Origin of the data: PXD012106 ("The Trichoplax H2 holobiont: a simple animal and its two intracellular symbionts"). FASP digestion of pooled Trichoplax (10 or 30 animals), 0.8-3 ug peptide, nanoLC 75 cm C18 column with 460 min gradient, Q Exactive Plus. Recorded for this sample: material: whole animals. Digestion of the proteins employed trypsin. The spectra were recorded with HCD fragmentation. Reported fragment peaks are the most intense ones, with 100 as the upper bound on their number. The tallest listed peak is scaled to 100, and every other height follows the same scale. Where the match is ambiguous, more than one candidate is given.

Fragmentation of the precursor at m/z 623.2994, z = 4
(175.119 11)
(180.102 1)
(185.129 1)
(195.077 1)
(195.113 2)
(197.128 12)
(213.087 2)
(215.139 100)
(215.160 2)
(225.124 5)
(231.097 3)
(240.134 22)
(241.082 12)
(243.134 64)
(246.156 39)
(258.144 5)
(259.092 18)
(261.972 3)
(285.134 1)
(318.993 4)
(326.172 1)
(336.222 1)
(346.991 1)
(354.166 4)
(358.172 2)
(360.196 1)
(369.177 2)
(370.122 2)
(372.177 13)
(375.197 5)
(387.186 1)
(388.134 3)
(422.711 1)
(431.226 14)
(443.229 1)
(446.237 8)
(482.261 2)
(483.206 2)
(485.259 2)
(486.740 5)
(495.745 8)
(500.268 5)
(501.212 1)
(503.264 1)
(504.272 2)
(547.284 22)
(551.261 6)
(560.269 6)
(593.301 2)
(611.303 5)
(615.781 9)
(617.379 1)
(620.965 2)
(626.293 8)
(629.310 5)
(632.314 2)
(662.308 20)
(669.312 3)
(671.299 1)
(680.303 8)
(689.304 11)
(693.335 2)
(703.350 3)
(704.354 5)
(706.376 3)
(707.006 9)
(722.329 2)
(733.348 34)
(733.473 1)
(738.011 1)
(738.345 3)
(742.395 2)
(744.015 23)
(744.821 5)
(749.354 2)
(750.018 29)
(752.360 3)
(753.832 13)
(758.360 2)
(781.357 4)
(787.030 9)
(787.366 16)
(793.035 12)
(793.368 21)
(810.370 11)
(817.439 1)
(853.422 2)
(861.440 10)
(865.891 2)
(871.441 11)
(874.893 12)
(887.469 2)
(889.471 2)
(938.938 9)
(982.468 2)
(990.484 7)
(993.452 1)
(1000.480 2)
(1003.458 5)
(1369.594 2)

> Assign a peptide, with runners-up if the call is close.
LEELEKELEEEEEKADTAEAR
Probability: 99%
Other candidates: none close

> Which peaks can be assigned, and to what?
175.119,y1+
215.139,a2+
225.124,b2-H2O+
231.097,internal EE-CO
240.134,internal EK-H2O
241.082,internal EE-H2O
243.134,b2+
246.156,y2+
258.144,internal EK
259.092,internal EE
354.166,b3-H2O+
358.172,y3-NH3+
369.177,internal EKE-H2O
370.122,internal EEE-H2O
372.177,b3+
375.197,y3+
387.186,internal EKE
388.134,internal EEE
422.711,y8-NH3++
431.226,y8++
446.237,y4+
485.259,b4+
486.740,y9-H2O++
495.745,y9++
500.268,internal ELEK
547.284,y5+
551.261,y10-H2O++
560.269,y10++
615.781,y11-H2O++
626.293,y16+++
662.308,y6+
669.312,y17+++
680.303,y12-H2O++
689.304,y12++
707.006,y18+++
733.348,y7+
742.395,b6+
744.821,y13-H2O++
750.018,y19+++
753.832,y13++
793.035,y20+++
793.368,y20+++ 13C
810.370,y14++
853.422,b7-H2O+
861.440,y8+
865.891,y15-H2O++
871.441,b7+
874.893,y15++
938.938,y16++
990.484,y9+
1003.458,y17++

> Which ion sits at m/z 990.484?
m/z 990.484 is due to y9+, that is, the last 9 residues (EKADTAEAR), charge 1+.

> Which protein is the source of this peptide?
Tropomyosin (TRIADDRAFT_60383, B3S827, Trichoplax adhaerens), residues 127 to 147.

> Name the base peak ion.
The peak at m/z 215.139 is the ion a2+, which here means the first 2 residues (LE), charge 1+, minus CO.